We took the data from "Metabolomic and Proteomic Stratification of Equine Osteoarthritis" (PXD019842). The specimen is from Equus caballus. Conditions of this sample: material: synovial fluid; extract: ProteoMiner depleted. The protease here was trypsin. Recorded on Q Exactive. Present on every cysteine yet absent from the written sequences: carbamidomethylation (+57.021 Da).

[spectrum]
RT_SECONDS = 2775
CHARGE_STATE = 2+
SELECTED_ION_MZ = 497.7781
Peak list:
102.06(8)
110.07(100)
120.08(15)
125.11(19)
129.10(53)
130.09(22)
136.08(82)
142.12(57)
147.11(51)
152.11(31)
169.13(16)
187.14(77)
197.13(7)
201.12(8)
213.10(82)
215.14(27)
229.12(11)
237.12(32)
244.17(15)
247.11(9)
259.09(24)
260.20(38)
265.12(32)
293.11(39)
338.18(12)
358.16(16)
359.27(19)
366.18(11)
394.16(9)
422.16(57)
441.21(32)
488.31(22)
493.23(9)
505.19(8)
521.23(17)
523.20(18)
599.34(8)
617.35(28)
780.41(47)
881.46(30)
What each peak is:
| m/z | ion |
|---|---|
| 147.11 | y1 |
| 260.20 | y2 |
| 359.27 | y3 |
| 488.31 | y4 |
| 617.35 | y5 |
| 780.41 | y6 |
| 881.46 | y7 |
| 215.14 | b2 |
| 129.10 | y1-H2O |
| 130.09 | y1-NH3 |
| 599.34 | y5-H2O |
| 197.13 | b2-H2O |
| 187.14 | a2 |
| 358.16 | internal EEV |
| 394.16 | internal TYE |
| 422.16 | internal YEE |
| 521.23 | internal YEEV |
| 523.20 | internal TYEE |
| 102.06 | imm E |
| 136.08 | imm Y |
Rank 1: LTYEEVLK
Confidence in the match: 0.99
Not ruled out: none found
Mods: none
Elemental formula: C46H75N9O15
Theoretical neutral mass: 993.5383 Da
Share of listed intensity explained: 53%
Bonds covered: 7 of 7